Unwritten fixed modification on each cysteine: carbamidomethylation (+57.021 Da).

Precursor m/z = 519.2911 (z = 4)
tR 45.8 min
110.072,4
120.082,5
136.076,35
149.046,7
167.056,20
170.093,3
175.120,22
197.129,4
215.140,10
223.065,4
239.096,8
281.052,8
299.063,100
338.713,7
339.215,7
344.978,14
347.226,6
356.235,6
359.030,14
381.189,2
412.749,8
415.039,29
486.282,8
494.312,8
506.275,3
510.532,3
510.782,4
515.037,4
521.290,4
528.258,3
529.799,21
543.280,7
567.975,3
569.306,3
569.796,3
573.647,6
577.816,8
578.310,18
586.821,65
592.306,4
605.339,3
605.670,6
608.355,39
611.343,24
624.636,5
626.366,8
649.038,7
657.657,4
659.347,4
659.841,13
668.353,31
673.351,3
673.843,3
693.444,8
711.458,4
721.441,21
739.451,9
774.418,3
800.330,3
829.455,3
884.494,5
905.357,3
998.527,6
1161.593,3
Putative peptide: ELIRNIYNSFHKLRDR (99%)
Modified residues: none | Molecular formula: C92H148N30O25 | Calculated monoisotopic mass: 2073.1232 Da | Backbone bonds with an ion: 10 of 15 | Measured neutral mass: 2073.135 Da | Stretches of unproven order: R4-N5, H11-D15
Fragment matches: H immonium 110.072, F immonium 120.082, Y immonium 136.076, y1 175.120, a2 215.140, y6++ 412.749, y7++ 486.282, b4-H2O 494.312, p-NH3++++ 515.037, y8-NH3++ 521.290, y8++ 529.799, y13+++ 573.647, y9-H2O++ 577.816, y9-NH3++ 578.310, y9++ 586.821, b5-H2O 608.355, y14+++ 611.343, b5 626.366, y15+++ 649.038, y10-H2O++ 659.347, y10-NH3++ 659.841, y10++ 668.353, a6 711.458, b6-H2O 721.441, b6 739.451

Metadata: The biological source of the sample is Homo sapiens. The proteins underwent trypsin digestion. The peptide ions were fragmented by HCD.